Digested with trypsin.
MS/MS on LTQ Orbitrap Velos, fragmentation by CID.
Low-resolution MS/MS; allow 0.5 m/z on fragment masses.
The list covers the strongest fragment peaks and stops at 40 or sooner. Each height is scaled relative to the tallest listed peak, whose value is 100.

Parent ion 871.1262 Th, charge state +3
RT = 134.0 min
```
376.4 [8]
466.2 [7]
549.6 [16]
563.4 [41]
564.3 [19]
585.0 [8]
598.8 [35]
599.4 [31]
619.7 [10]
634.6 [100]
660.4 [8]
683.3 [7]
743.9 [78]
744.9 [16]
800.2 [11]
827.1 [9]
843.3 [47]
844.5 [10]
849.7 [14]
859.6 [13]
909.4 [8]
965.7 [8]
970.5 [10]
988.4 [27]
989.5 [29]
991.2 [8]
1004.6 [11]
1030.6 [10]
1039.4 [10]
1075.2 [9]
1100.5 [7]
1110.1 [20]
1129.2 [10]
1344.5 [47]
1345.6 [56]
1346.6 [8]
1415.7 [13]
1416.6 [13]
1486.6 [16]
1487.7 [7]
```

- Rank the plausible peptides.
  [+229.1629]-LQFLQEHAAPFSAFLTDSFGR, confident

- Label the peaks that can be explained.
  - y4, 466.2
- b7++, 563.4
- y16+++, 585.0
- b8++, 598.8
- b9++, 634.6
- b10++, 683.3
- y14++, 743.9
- b12++, 800.2
- b14++, 909.4
- b15++, 965.7
- b6-H2O, 970.5
- b6, 988.4
- y10, 1100.5
- y12, 1344.5
- y13, 1415.7
- y13 isotope, 1416.6
- y14, 1486.6
- y14 isotope, 1487.7

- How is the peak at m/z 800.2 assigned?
  m/z 800.2 is labelled b12++, which refers to the first 12 residues (LQFLQEHAAPFS), charge 2+.

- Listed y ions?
  y4, y10, y12, y13, y14 and y16.

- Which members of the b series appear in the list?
  b6, b7, b8, b9, b10, b12, b14 and b15.

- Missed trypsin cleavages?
  No site was missed.